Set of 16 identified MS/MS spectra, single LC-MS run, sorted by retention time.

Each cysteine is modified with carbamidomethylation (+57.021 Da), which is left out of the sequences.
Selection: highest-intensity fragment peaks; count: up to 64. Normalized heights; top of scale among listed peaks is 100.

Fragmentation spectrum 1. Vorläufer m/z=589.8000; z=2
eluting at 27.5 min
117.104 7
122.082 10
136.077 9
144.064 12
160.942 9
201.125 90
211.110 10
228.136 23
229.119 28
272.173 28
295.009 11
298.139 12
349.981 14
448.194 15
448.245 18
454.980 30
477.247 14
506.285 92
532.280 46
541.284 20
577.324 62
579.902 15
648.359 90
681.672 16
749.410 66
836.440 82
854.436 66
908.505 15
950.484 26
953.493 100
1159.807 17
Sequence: DLNSTAAPHPR
Confidence in the match: fairly high, 90%
Precursor mass error: +1.2 ppm
Share of listed intensity explained: 57%
Bond coverage: 7 of 10
Observed mass: 1177.585 Da
Explained peaks: 201.125 [a2], 211.110 [b2-H2O], 228.136 [LN internal], 229.119 [b2], 272.173 [y2], 506.285 [y4], 577.324 [y5], 648.359 [y6], 749.410 [y7], 836.440 [y8], 950.484 [y9]

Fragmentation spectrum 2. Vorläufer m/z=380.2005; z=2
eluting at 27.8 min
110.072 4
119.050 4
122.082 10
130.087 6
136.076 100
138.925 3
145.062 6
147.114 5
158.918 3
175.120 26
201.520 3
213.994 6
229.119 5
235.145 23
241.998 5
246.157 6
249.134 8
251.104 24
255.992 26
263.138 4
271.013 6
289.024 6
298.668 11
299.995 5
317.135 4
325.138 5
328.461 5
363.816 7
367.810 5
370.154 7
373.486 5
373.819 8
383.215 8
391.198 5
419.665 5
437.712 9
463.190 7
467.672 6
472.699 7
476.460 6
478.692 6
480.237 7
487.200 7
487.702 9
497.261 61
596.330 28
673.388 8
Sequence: YVNHAR
Confidence in the match: high, 98%
Precursor mass error: +5.4 ppm
Share of listed intensity explained: 54%
Bond coverage: 5 of 5
Observed mass: 758.386 Da
Explained peaks: 110.072 [imm(H)], 136.076 [imm(Y)], 175.120 [y1], 235.145 [a2], 246.157 [y2], 249.134 [y4²⁺], 263.138 [b2], 298.668 [y5²⁺], 383.215 [y3], 480.237 [y4-NH3], 497.261 [y4], 596.330 [y5]

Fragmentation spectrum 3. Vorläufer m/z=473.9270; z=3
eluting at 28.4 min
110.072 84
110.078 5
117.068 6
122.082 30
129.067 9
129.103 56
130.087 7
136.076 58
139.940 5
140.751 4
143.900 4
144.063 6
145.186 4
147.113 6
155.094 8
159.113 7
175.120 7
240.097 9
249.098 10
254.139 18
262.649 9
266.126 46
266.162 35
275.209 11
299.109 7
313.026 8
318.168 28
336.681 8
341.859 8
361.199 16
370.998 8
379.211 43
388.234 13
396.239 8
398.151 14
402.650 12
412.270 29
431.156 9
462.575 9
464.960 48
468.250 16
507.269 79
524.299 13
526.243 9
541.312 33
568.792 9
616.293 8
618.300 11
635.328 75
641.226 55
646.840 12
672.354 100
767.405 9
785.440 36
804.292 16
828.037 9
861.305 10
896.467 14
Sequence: HQLQQIMEHKK
Confidence in the match: high, 99%
Precursor mass error: +9.8 ppm
Share of listed intensity explained: 65%
Bond coverage: 9 of 10
Observed mass: 1418.759 Da
Explained peaks: 110.072 [imm(H)], 129.103 [y1-H2O], 130.087 [y1-NH3], 147.113 [y1], 249.098 [b2-NH3], 254.139 [b4²⁺], 262.649 [y4-NH3²⁺], 266.126 [b2], 266.162 [HK internal], 275.209 [y2], 318.168 [b5²⁺], 336.681 [y5²⁺], 361.199 [b3-H2O], 379.211 [b3], 398.151 [MEH internal], 412.270 [y3], 468.250 [precursor-NH3³⁺], 507.269 [b4], 526.243 [MEHK internal], 541.312 [y4], 618.300 [b5-NH3], 635.328 [b5], 672.354 [y5], 785.440 [y6], 896.467 [y7-NH3]

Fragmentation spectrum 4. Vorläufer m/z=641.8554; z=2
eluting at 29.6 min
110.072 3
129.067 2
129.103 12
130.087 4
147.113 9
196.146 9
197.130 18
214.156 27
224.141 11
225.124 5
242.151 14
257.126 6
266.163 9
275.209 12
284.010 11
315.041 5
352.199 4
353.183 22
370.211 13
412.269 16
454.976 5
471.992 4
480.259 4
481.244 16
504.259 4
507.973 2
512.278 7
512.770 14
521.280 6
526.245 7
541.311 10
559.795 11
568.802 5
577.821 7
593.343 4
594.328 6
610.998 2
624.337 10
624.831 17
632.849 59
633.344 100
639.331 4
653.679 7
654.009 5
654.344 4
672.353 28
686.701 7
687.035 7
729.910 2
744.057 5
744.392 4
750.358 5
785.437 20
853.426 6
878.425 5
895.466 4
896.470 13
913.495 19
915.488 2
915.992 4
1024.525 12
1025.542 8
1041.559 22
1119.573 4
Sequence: QLQQIMEHKK
Confidence in the match: high, 99%
Precursor mass error: +7.7 ppm
Share of listed intensity explained: 78%
Bond coverage: 9 of 9
Observed mass: 1281.696 Da
Explained peaks: 110.072 [imm(H)], 129.103 [y1-H2O], 130.087 [y1-NH3], 147.113 [y1], 214.156 [a2], 224.141 [b2-H2O], 225.124 [b2-NH3], 242.151 [b2], 257.126 [QQ internal], 266.163 [HK internal], 275.209 [y2], 352.199 [b3-H2O], 353.183 [b3-NH3], 370.211 [b3], 412.269 [y3], 480.259 [b4-H2O], 481.244 [b4-NH3], 512.278 [y8-H2O²⁺], 512.770 [y8-NH3²⁺], 521.280 [y8²⁺], 526.245 [MEHK internal], 541.311 [y4], 559.795 [b9-H2O²⁺], 568.802 [b9²⁺], 577.821 [y9²⁺], 593.343 [b5-H2O], 594.328 [b5-NH3], 632.849 [precursor-H2O²⁺], 633.344 [precursor-NH3²⁺], 654.344 [y5-H2O], 672.353 [y5], 785.437 [y6], 853.426 [b7-H2O], 896.470 [y7-NH3], 913.495 [y7], 1024.525 [y8-NH3], 1041.559 [y8], 1119.573 [b9-NH3]

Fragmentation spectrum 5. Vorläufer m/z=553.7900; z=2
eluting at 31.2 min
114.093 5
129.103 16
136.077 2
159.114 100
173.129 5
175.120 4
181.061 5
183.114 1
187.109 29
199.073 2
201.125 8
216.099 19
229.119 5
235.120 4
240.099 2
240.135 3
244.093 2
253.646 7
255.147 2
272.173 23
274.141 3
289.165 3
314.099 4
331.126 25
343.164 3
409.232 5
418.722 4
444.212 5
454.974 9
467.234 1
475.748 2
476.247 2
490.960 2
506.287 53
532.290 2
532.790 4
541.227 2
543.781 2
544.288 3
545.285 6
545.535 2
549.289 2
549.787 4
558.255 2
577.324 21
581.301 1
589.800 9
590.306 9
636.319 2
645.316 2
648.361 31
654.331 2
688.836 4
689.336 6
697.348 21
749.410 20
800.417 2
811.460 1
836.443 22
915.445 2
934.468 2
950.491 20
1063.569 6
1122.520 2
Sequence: (carb)-LNSTAAPHPR
Confidence in the match: high, 99%
Precursor mass error: +2.3 ppm
Share of listed intensity explained: 41%
Bond coverage: 9 of 9
Observed mass: 1105.565 Da
Explained peaks: 129.103 [a1], 175.120 [y1], 235.120 [PH internal], 240.135 [AAP internal], 255.147 [y2-NH3], 272.173 [y2], 289.165 [y5²⁺], 409.232 [y3], 418.722 [y8²⁺], 467.234 [y9-NH3²⁺], 475.748 [y9²⁺], 476.247 [y9²⁺ isotope], 506.287 [y4], 577.324 [y5], 648.361 [y6], 749.410 [y7], 836.443 [y8], 915.445 [b9-NH3], 950.491 [y9]

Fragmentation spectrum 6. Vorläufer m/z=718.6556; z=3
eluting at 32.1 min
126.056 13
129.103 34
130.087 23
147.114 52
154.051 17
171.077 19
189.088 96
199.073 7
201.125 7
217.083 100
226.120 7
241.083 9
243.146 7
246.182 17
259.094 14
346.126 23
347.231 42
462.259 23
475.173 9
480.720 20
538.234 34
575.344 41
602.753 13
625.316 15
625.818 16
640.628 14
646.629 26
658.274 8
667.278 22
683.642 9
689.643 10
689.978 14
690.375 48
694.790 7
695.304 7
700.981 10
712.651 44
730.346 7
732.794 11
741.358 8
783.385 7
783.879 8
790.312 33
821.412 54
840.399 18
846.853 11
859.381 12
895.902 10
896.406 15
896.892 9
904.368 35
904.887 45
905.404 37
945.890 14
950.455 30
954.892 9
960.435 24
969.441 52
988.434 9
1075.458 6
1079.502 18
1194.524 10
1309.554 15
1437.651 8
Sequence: SEEENKKDDEEMDIDTVK
Confidence in the match: high, 99%
Precursor mass error: +6.1 ppm
Share of listed intensity explained: 79%
Bond coverage: 16 of 17
Observed mass: 2152.945 Da
Explained peaks: 129.103 [y1-H2O], 130.087 [y1-NH3], 147.114 [y1], 189.088 [a2], 199.073 [b2-H2O], 201.125 [TV internal], 217.083 [b2], 241.083 [EE-H2O internal], 243.146 [NK internal], 246.182 [y2], 259.094 [EE internal], 346.126 [b3], 347.231 [y3], 462.259 [y4], 475.173 [b4], 480.720 [b8²⁺], 538.234 [b9²⁺], 575.344 [y5], 602.753 [b10²⁺], 646.629 [y16³⁺], 658.274 [b11-H2O²⁺], 667.278 [b11²⁺], 689.643 [y17³⁺], 689.978 [y17³⁺ isotope], 690.375 [y6], 712.651 [precursor-H2O³⁺], 732.794 [b12²⁺], 790.312 [b13²⁺], 821.412 [y7], 840.399 [y14²⁺], 846.853 [b14²⁺], 896.406 [y15-NH3²⁺], 904.368 [b15²⁺], 945.890 [b16-H2O²⁺], 950.455 [y8], 954.892 [b16²⁺], 960.435 [b8], 969.441 [y16²⁺], 1075.458 [b9], 1079.502 [y9], 1194.524 [y10], 1309.554 [y11], 1437.651 [y12]

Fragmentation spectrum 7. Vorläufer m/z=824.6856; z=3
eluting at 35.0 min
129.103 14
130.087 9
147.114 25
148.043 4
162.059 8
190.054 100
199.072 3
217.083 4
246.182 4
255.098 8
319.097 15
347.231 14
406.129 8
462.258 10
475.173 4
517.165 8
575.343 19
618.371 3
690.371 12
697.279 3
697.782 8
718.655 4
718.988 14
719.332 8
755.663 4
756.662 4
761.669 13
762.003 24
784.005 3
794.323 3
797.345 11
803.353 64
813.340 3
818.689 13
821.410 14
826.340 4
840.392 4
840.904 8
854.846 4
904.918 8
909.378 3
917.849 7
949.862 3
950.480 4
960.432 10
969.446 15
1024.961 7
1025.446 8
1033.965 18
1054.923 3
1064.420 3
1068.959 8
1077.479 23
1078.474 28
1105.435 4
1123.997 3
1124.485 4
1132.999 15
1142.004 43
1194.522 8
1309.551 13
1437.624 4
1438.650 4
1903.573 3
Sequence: (ac)-M(ox)ESEEENKKDDEEMDIDTVK
Confidence in the match: high, 99%
Precursor mass error: +5.9 ppm
Share of listed intensity explained: 81%
Bond coverage: 17 of 19
Observed mass: 2471.035 Da
Explained peaks: 129.103 [y1-H2O], 130.087 [y1-NH3], 147.114 [y1], 162.059 [a1], 190.054 [b1], 199.072 [ES-H2O internal], 217.083 [ES internal], 246.182 [y2], 255.098 [b2-CH4SO], 319.097 [b2], 347.231 [y3], 406.129 [b3], 462.258 [y4], 475.173 [ESEE internal], 517.165 [b4-H2O], 575.343 [y5], 690.371 [y6], 697.279 [b11²⁺], 718.655 [y18³⁺], 719.332 [y12²⁺], 761.669 [y19³⁺], 762.003 [y19³⁺ isotope], 803.353 [precursor-CH4SO³⁺], 818.689 [precursor-H2O³⁺], 821.410 [y7], 840.392 [y14²⁺], 904.918 [y15²⁺], 960.432 [y16-H2O²⁺], 969.446 [y16²⁺], 1024.961 [y17-H2O²⁺], 1025.446 [y17-NH3²⁺], 1033.965 [y17²⁺], 1068.959 [y18-NH3²⁺], 1077.479 [y18²⁺], 1105.435 [b18-NH3²⁺], 1132.999 [y19-H2O²⁺], 1142.004 [y19²⁺], 1194.522 [y10], 1309.551 [y11]

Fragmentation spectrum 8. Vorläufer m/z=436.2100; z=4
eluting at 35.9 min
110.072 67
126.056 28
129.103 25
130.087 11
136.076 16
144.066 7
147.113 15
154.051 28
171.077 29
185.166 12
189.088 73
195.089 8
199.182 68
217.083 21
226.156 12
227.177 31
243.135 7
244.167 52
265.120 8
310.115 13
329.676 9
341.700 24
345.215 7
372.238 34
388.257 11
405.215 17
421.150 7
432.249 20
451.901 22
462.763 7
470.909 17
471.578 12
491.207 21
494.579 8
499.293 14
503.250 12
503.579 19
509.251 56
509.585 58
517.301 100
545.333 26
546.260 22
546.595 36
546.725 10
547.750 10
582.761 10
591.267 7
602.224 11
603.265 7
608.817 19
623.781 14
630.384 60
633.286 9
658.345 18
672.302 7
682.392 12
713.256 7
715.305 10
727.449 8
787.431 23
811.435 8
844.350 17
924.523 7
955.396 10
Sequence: SEN(deam)GHYELEHLSTPK
Confidence in the match: high, 98%
Precursor mass error: +8.8 ppm
Share of listed intensity explained: 43%
Bond coverage: 12 of 14
Observed mass: 1740.811 Da
Explained peaks: 110.072 [imm(H)], 129.103 [y1-H2O], 130.087 [y1-NH3], 136.076 [imm(Y)], 147.113 [y1], 189.088 [a2], 217.083 [b2], 226.156 [y2-H2O], 244.167 [y2], 310.115 [N(deam)GH internal], 341.700 [y6²⁺], 345.215 [y3], 432.249 [y4], 451.901 [y11³⁺], 462.763 [y8²⁺], 470.909 [y12³⁺], 509.251 [y13³⁺], 509.585 [y13³⁺ isotope], 545.333 [y5], 608.817 [y10²⁺], 682.392 [y6], 811.435 [y7], 924.523 [y8]

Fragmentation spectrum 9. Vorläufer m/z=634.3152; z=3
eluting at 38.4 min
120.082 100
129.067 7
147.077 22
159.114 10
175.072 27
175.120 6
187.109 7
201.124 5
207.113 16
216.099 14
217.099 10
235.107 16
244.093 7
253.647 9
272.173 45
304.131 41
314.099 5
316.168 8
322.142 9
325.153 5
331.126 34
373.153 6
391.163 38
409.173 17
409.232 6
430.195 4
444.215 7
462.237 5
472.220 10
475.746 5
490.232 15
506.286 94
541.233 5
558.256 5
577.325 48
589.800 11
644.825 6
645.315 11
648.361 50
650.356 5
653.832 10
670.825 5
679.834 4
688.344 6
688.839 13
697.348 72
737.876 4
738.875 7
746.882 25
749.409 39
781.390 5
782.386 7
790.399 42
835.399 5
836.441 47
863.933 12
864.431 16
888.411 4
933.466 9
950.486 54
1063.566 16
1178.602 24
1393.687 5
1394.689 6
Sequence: SSFSVSQDLNSTAAPHPR
Confidence in the match: high, 99%
Precursor mass error: +8.5 ppm
Share of listed intensity explained: 92%
Bond coverage: 16 of 17
Observed mass: 1899.924 Da
Explained peaks: 120.082 [imm(F)], 147.077 [a2], 159.114 [SV-CO internal], 175.072 [b2], 175.120 [y1], 187.109 [SV internal], 207.113 [SF-CO internal], 216.099 [SQ internal], 217.099 [SF-H2O internal], 235.107 [SF internal], 244.093 [QD internal], 253.647 [y4²⁺], 272.173 [y2], 304.131 [b3-H2O], 316.168 [y6-NH3²⁺], 322.142 [b3], 331.126 [SQD internal], 391.163 [b4-H2O], 409.173 [b4], 409.232 [y3], 430.195 [VSQD internal], 475.746 [y9²⁺], 490.232 [b5-H2O], 506.286 [y4], 577.325 [y5], 589.800 [y11²⁺], 644.825 [y12-H2O²⁺], 645.315 [y12-NH3²⁺], 648.361 [y6], 653.832 [y12²⁺], 688.344 [y13-H2O²⁺], 688.839 [y13-NH3²⁺], 697.348 [y13²⁺], 737.876 [y14-H2O²⁺], 746.882 [y14²⁺], 749.409 [y7], 781.390 [y15-H2O²⁺], 790.399 [y15²⁺], 836.441 [y8], 863.933 [y16²⁺], 864.431 [y16²⁺ isotope], 933.466 [y9-NH3], 950.486 [y9], 1063.566 [y10], 1178.602 [y11], 1393.687 [y13], 1394.689 [y13 isotope]

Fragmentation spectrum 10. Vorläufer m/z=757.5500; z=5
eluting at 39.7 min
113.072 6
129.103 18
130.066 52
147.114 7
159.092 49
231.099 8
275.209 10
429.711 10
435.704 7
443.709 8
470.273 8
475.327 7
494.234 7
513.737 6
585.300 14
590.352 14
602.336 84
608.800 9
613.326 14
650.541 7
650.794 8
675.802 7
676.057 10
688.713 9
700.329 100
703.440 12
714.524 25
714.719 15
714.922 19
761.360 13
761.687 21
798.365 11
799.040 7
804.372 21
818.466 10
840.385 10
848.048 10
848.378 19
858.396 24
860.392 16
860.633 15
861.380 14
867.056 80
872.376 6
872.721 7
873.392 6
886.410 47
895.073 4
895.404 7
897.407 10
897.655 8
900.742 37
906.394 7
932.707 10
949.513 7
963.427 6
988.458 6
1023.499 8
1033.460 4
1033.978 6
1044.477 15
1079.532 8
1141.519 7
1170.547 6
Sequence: (ac)-RRLAEDDWTGMESEEENKKDDEEMDIDTVKK
Confidence in the match: fairly high, 90%
Precursor mass error: +6.6 ppm
Share of listed intensity explained: 32%
Bond coverage: 12 of 30
Observed mass: 3782.714 Da
Explained peaks: 129.103 [y1-H2O], 147.114 [y1], 159.092 [imm(W)], 275.209 [y2], 470.273 [RLAE internal], 475.327 [y4], 590.352 [y5], 703.440 [y6], 761.360 [y19³⁺], 804.372 [y20³⁺], 818.466 [y7], 848.048 [y21³⁺], 848.378 [y21³⁺ isotope], 867.056 [y22³⁺], 900.742 [y23³⁺], 949.513 [y8], 1141.519 [y19²⁺]

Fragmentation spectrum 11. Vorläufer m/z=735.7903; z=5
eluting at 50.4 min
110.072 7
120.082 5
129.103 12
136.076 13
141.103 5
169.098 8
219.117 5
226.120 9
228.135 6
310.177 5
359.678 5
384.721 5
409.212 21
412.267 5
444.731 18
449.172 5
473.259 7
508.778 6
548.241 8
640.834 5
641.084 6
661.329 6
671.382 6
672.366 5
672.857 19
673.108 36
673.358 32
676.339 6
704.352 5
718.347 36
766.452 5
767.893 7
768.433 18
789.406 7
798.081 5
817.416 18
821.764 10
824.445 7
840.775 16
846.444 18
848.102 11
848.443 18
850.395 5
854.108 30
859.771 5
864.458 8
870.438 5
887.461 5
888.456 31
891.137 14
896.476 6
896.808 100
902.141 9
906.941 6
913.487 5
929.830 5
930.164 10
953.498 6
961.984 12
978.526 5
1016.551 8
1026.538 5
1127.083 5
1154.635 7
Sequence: M(ox)VSDVLGVAVPAGPLTTKPDYAGHQLQQIMEHKK
Confidence in the match: fairly high, 90%
Precursor mass error: +5.2 ppm
Share of listed intensity explained: 50%
Bond coverage: 16 of 33
Observed mass: 3673.915 Da
Explained peaks: 110.072 [imm(H)], 129.103 [y1-H2O], 136.076 [imm(Y)], 141.103 [PA-CO internal], 169.098 [PA internal], 219.117 [a2], 226.120 [PAG internal], 228.135 [GVA internal], 412.267 [y3], 449.172 [b4], 548.241 [b5], 661.329 [b6], 718.347 [b7], 789.406 [y20³⁺], 817.416 [b8], 821.764 [y21³⁺], 840.775 [y22³⁺], 864.458 [y23³⁺], 870.438 [b9-H2O], 888.456 [b9], 896.476 [y7-NH3], 896.808 [y24³⁺], 913.487 [y7], 929.830 [y25³⁺], 930.164 [y25³⁺ isotope], 953.498 [y26³⁺], 961.984 [y16²⁺], 1127.083 [y19²⁺], 1154.635 [y9]

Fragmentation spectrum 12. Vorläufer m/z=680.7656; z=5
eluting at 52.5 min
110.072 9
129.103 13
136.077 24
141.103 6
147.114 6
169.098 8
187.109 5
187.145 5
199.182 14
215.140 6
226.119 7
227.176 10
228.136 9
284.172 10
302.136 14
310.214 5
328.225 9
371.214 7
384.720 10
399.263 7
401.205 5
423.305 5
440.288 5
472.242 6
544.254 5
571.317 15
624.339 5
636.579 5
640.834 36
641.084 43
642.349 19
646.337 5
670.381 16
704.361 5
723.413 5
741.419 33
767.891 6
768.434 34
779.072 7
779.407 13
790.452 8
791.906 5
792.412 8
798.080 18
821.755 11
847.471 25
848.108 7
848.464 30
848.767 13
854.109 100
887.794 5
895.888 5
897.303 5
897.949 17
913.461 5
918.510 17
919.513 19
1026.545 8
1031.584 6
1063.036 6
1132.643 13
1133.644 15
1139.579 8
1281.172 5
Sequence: VSDVLGVAVPAGPLTTKPDYAGHQLQQIMEHK
Confidence in the match: high, 99%
Precursor mass error: +7.6 ppm
Share of listed intensity explained: 45%
Bond coverage: 17 of 31
Observed mass: 3398.792 Da
Explained peaks: 110.072 [imm(H)], 129.103 [y1-H2O], 136.077 [imm(Y)], 147.114 [y1], 169.098 [b2-H2O], 187.109 [b2], 187.145 [LT-CO internal], 215.140 [LT internal], 226.119 [PAG internal], 228.136 [GVA internal], 284.172 [y2], 302.136 [b3], 401.205 [b4], 544.254 [y4], 571.317 [b6], 646.337 [y10²⁺], 670.381 [b7], 723.413 [b8-H2O], 741.419 [b8], 779.072 [y20³⁺], 779.407 [y20³⁺ isotope], 798.080 [y21³⁺], 821.755 [y22³⁺], 854.109 [y23³⁺], 913.461 [y7], 1026.545 [y8], 1063.036 [y18²⁺]

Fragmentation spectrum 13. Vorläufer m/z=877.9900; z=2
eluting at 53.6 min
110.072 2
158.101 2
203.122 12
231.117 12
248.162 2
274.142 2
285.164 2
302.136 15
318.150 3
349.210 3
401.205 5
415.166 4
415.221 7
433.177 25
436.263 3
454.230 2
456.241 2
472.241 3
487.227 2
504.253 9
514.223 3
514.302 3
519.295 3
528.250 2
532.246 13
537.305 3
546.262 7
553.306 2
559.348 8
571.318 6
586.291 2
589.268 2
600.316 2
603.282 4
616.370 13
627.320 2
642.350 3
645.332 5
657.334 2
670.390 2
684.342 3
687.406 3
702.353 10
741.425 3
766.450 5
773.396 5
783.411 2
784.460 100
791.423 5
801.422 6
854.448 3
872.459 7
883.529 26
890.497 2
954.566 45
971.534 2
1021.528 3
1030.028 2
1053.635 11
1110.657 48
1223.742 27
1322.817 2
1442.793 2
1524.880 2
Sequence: MVSDVLGVAVPAGPLTTK
Confidence in the match: fairly high, 90%
Precursor mass error: +0.4 ppm
Share of listed intensity explained: 84%
Bond coverage: 14 of 17
Observed mass: 1753.965 Da
Explained peaks: 203.122 [a2], 231.117 [b2], 248.162 [y2], 302.136 [VSD internal], 318.150 [b3], 349.210 [y3], 401.205 [VSDV internal], 415.166 [b4-H2O], 415.221 [SDVL internal], 433.177 [b4], 504.253 [a5], 532.246 [b5], 537.305 [PAGPLT internal], 559.348 [y5], 616.370 [y6], 627.320 [b6-H2O], 645.332 [b6], 684.342 [b7-H2O], 687.406 [y7], 702.353 [b7], 766.450 [y8-H2O], 783.411 [b8-H2O], 784.460 [y8], 801.422 [b8], 854.448 [b9-H2O], 872.459 [b9], 883.529 [y9], 954.566 [y10], 971.534 [b10], 1053.635 [y11], 1110.657 [y12], 1223.742 [y13], 1322.817 [y14], 1524.880 [y16]

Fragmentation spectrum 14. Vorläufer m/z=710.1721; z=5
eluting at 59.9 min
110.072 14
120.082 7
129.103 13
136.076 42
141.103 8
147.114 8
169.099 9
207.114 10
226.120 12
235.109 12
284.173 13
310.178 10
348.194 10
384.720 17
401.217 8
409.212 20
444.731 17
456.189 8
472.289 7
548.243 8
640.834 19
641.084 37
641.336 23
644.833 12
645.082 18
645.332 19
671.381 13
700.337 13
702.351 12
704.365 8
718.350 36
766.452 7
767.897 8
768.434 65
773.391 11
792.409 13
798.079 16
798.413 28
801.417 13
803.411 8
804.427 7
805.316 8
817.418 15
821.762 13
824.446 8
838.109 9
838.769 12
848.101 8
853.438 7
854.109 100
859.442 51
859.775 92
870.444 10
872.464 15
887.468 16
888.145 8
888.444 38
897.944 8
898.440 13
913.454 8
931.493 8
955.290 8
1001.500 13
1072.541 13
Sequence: M(ox)VSDVLGVAVPAGPLTTKPDYAGHQLQQIMEHK
Confidence in the match: fairly high, 90%
Precursor mass error: +6.5 ppm
Share of listed intensity explained: 39%
Bond coverage: 13 of 32
Observed mass: 3545.824 Da
Explained peaks: 110.072 [imm(H)], 129.103 [y1-H2O], 136.076 [imm(Y)], 147.114 [y1], 207.114 [y3²⁺], 226.120 [PAG internal], 284.173 [y2], 548.243 [b5], 700.337 [b7-H2O], 718.350 [b7], 798.079 [y21³⁺], 798.413 [b24³⁺], 817.418 [b8], 821.762 [y22³⁺], 854.109 [y23³⁺], 870.444 [b9-H2O], 887.468 [precursor⁴⁺], 888.444 [b9], 897.944 [y15²⁺], 898.440 [y15²⁺ isotope], 913.454 [y7]

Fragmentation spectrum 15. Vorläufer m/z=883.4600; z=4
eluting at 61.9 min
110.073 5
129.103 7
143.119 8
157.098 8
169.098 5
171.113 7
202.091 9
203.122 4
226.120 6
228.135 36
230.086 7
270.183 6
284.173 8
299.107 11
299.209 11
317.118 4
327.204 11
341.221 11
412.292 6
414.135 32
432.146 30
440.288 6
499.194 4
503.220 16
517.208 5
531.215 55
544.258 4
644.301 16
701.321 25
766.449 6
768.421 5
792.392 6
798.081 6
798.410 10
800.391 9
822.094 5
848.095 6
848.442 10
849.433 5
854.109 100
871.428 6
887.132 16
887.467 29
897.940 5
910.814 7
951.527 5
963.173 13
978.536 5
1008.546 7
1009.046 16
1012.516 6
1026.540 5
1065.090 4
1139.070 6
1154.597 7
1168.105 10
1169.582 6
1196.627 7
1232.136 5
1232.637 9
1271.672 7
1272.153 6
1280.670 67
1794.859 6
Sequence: MVSDVLGVAVPAGPLTTKPDYAGHQLQQIMEHK
Confidence in the match: fairly high, 90%
Precursor mass error: +1.3 ppm
Share of listed intensity explained: 50%
Bond coverage: 12 of 32
Observed mass: 3529.811 Da
Explained peaks: 110.073 [imm(H)], 129.103 [y1-H2O], 203.122 [a2], 226.120 [PAG internal], 228.135 [GVA internal], 270.183 [VLG internal], 284.173 [y2], 327.204 [TKP internal], 341.221 [LGVA internal], 544.258 [y4], 798.081 [y21³⁺], 798.410 [y21³⁺ isotope], 854.109 [y23³⁺], 887.132 [y24³⁺], 887.467 [y24³⁺ isotope], 897.940 [y15²⁺], 910.814 [y25³⁺], 1008.546 [y8-H2O], 1012.516 [y17²⁺], 1026.540 [y8], 1154.597 [y9], 1168.105 [y20²⁺], 1232.136 [y22²⁺], 1232.637 [y22²⁺ isotope], 1272.153 [y23-NH3²⁺], 1280.670 [y23²⁺], 1794.859 [y15]

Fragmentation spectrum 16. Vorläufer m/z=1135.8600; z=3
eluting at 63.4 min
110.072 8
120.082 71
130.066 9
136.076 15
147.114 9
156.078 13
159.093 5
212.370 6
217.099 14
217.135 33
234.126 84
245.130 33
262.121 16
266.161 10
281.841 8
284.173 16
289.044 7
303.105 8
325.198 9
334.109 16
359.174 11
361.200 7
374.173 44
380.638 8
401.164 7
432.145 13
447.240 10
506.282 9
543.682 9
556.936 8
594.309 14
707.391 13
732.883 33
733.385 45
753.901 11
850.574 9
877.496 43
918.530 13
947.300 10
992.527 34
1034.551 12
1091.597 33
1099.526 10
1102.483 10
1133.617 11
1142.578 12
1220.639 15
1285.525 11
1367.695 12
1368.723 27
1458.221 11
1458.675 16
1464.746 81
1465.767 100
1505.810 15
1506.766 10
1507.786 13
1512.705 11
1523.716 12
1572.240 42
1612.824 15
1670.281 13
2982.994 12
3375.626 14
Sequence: (ac)-FPCTPESLCDVLSMDFPFEVDGLLFYHK
Confidence in the match: fairly high, 90%
Precursor mass error: +4.1 ppm
Share of listed intensity explained: 41%
Bond coverage: 11 of 27
Observed mass: 3404.558 Da
Explained peaks: 110.072 [imm(H)], 120.082 [imm(F)], 136.076 [imm(Y)], 147.114 [y1], 266.161 [y2-H2O], 284.173 [y2], 334.109 [SMD internal], 374.173 [PFE internal], 447.240 [y3], 594.309 [y4], 707.391 [y5], 732.883 [y12²⁺], 733.385 [y12²⁺ isotope], 877.496 [y7], 992.527 [y8], 1091.597 [y9], 1220.639 [y10], 1367.695 [y11], 1464.746 [y12]

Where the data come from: This one is from Homo sapiens. Note that fragmentation was by HCD.